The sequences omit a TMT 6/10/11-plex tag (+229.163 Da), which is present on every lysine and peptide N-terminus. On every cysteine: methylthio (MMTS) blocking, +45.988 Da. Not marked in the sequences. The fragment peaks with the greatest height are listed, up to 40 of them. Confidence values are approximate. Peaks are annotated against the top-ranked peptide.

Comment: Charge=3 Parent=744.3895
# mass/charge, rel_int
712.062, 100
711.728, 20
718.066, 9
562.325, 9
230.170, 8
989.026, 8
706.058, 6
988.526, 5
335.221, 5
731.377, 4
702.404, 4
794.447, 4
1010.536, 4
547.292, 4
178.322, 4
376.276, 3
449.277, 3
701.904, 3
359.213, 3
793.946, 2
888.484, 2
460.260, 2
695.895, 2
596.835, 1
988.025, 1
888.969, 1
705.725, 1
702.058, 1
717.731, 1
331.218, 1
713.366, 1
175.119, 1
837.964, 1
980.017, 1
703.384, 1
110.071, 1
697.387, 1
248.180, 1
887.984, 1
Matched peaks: 376.276 -> y(1) +K | 335.221 -> y(3)²⁺ +HR | 449.277 -> y(5)²⁺ +VE | 562.325 -> y(7)²⁺ +PE | 359.213 -> b(1) +E | 460.260 -> b(2) +T | 547.292 -> b(3) +S | 731.377 -> b(5) +PS | 596.835 -> y(8)-H3PO4²⁺ | 701.904 -> y(10)-H3PO4²⁺ | 793.946 -> y(12)-H3PO4²⁺ | 887.984 -> y(14)-H3PO4²⁺ | 713.366 -> b(5)-H2O | 1010.536 -> b(8)-H3PO4 | 331.218 -> a(1) | 703.384 -> a(5) | 711.728 -> parent-H3PO4³⁺ | 110.071 -> imm. H | 230.170 -> intact tag | 702.404 -> y(10)-H3PO4²⁺ M+1 | 794.447 -> y(12)-H3PO4²⁺ M+1
Interpretation: ETSPSPLS(ph)PEVEHRK 0.99
Bond coverage: 8 of 14
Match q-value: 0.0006
Organism: Mus musculus
Measured neutral mass: 2230.147 Da
Order not fixed by the main ion series: P4-S5, P6-S8, P9-E10, V11-E12, H13-R14

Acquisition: Taxonomy: Mus musculus. The sample: strain: C57BL/6J; material: quadriceps muscle; extract: TiO2 phosphopeptide enrichment (acetyl-lysine flow-through); sex: male; mixed groups: young, aged, aged + Corylin, pooled reference. Enzyme used for proteolysis: trypsin. Instrument used: Orbitrap Fusion Lumos.